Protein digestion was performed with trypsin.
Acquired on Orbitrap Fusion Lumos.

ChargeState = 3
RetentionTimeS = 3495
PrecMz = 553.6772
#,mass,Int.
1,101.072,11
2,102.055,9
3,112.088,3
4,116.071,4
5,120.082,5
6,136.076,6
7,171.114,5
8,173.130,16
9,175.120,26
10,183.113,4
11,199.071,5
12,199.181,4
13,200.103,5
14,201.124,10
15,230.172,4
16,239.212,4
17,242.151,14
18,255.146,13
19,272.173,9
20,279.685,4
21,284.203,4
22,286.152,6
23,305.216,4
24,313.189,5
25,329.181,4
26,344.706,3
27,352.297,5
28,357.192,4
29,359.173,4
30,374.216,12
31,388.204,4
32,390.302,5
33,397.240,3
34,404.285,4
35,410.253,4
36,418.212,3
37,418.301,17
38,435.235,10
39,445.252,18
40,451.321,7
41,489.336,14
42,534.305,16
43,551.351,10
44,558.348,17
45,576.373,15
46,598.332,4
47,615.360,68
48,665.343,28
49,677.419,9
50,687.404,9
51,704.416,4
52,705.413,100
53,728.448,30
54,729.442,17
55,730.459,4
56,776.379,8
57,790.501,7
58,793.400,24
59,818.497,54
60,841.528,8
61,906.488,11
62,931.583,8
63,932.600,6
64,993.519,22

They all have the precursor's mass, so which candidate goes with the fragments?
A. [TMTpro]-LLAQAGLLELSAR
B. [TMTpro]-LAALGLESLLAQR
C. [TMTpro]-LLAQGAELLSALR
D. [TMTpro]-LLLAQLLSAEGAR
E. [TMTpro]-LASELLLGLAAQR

E. b and y ion matches: 3 for A, 5 for B, 2 for C, 2 for D and 12 for E.

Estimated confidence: near certain
Fragment assignments: b4 (705.413); y6 (615.360); b5 (818.497); y7 (728.448); y1 (175.120); y4 (445.252); b1 (418.301); b3 (576.373); b2 (489.336); int(GLA) (242.151); y3 (374.216); immonium Q (101.072); b4-H2O (687.404); immonium E (102.055); a4 (677.419); y8 (841.528); b6 (931.583); a5 (790.501); y2-NH3 (286.152); a1 (390.302); int(LG) (171.114); int(AQ) (200.103); int(GLAA) (313.189); y3-NH3 (357.192); y6-NH3 (598.332); whole tag (305.216); immonium R-NH3 (112.088)